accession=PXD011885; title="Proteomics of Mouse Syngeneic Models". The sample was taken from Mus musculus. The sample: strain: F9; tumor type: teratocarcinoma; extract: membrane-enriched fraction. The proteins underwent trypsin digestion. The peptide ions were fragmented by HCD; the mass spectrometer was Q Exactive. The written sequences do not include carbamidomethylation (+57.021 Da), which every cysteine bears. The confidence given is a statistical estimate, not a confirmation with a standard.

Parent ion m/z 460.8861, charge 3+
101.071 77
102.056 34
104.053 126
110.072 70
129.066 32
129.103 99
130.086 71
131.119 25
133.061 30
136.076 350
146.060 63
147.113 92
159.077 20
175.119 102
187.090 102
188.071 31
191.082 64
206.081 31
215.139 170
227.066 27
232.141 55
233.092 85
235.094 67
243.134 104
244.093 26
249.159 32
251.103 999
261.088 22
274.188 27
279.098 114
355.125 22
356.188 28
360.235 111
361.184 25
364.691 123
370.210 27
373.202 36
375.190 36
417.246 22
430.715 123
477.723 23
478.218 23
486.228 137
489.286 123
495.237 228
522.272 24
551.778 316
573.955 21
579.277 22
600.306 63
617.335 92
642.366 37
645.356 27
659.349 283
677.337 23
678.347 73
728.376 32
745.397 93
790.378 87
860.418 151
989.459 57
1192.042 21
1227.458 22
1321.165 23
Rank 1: DYLEDQQEGRK
Assignment confidence: almost certain, 99%
Mods: none
Share of listed intensity explained: 65%
Cleavages seen: 7 of 10
Order not fixed by the main ion series: D1-Y2, Q7-E8, G9-R10
Peak labels:
mz,ion
251.103,a2
136.076,imm Y
551.778,y9++
495.237,y8++
215.139,int. LE-CO
860.418,y7
486.228,y8-H2O++
430.715,y7++
364.691,y6-NH3++
279.098,b2
360.235,y3
243.134,int. LE
129.103,y1-H2O
745.397,y6
147.113,y1
617.335,y5
101.071,imm Q
130.086,y1-NH3
600.306,y5-NH3
989.459,y8
373.202,y6++
102.056,imm E
728.376,y6-NH3
244.093,int. DQ
261.088,b2-H2O